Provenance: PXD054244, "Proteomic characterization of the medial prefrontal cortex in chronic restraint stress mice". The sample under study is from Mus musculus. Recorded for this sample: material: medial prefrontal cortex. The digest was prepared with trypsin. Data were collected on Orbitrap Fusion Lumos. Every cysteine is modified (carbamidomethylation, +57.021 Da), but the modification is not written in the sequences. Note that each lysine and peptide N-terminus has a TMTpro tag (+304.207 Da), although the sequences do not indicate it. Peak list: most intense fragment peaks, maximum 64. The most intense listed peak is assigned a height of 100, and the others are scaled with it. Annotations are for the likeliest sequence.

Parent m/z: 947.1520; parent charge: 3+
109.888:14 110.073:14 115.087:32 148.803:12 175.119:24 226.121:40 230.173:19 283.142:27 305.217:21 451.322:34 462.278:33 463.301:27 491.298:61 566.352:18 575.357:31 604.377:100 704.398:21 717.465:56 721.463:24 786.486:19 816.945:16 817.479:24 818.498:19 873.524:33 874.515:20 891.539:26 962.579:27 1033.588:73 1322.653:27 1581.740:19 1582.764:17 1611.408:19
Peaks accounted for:
  175.119 y1 +R
  462.278 y4 +STV
  575.357 y5 +L
  704.398 y6 +E
  817.479 y7 +L
  1322.653 y12
  1581.740 y15 +GSD
  491.298 b1 +W
  604.377 b2 +I
  717.465 b3 +L
  891.539 b5 +SS
  962.579 b6 +A
  1033.588 b7 +A
  786.486 b4-H2O
  873.524 b5-H2O
  463.301 a1
  226.121 int. PQ
  283.142 int. PQG
  305.217 intact tag
Candidate peptides:
* WILSSAAPQGSDSSDSELELSTVR (0.99)
PTMs: only the fixed ones
Monoisotopic mass: 2838.4208 Da
Matched intensity: 73%
Protein match: Calsenilin (Kcnip3, Q9QXT8)
Species: Mus musculus
Measured neutral mass: 2838.434 Da
Residues whose order the peaks leave open: P8-Q9, G10-D12, S13-E17, S21-V23